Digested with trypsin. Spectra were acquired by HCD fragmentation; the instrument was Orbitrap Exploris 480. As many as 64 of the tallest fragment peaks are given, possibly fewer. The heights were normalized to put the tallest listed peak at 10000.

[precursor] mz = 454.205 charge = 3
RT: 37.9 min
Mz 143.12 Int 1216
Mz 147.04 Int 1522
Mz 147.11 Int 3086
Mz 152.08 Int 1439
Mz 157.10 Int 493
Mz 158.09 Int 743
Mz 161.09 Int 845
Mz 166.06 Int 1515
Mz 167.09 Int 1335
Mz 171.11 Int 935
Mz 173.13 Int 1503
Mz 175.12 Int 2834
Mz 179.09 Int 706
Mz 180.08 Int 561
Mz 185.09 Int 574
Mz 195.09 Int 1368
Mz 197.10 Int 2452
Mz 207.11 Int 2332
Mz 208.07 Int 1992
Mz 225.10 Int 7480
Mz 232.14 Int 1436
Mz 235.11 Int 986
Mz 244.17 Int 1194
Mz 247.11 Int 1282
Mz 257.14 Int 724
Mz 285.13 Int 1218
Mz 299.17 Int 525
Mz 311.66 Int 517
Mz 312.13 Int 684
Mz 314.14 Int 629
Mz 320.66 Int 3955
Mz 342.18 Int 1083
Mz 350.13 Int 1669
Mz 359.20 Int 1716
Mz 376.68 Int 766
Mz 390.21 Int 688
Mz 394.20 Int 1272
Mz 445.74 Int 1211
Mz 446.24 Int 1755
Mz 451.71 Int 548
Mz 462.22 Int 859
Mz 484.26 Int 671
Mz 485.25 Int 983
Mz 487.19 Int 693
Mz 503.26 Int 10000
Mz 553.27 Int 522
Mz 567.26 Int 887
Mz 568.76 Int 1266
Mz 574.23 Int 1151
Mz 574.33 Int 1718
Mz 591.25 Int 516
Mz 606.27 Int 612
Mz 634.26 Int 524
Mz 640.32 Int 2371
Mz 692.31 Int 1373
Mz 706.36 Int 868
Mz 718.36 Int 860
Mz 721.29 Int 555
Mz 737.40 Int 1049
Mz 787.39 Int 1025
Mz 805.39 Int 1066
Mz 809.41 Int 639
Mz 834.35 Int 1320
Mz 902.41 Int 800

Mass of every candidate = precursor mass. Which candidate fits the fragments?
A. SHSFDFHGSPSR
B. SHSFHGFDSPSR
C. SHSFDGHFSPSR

A fits best. Matched b and y ions by option: 15 for A, 8 for B and 11 for C.

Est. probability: 99%
Assigned peaks: 157.10 -> internal SP-CO, 158.09 -> y1-NH3, 167.09 -> internal HG-CO, 175.12 -> y1, 185.09 -> internal SP, 195.09 -> internal HG, 197.10 -> a2, 207.11 -> internal SF-CO, 225.10 -> b2, 235.11 -> internal SF, 257.14 -> internal FH-CO, 285.13 -> internal FH, 311.66 -> y6-H2O^2, 312.13 -> b3, 320.66 -> y6^2, 342.18 -> y3-NH3, 350.13 -> internal SFD, 359.20 -> y3, 394.20 -> y7^2, 446.24 -> y4, 451.71 -> y8^2, 485.25 -> y5-H2O, 487.19 -> internal HSFD, 503.26 -> y5, 568.76 -> y10^2, 574.23 -> b5, 640.32 -> y6, 721.29 -> b6, 787.39 -> y7, 902.41 -> y8
Apparently also in the isolation window: AVQNAAITEGEEK, 3+, precursor 453.90. Ions: 147.11 -> y1, 171.11 -> b2, 299.17 -> b3, 462.22 -> y4, 484.26 -> b5, 692.31 -> y6, 805.39 -> y7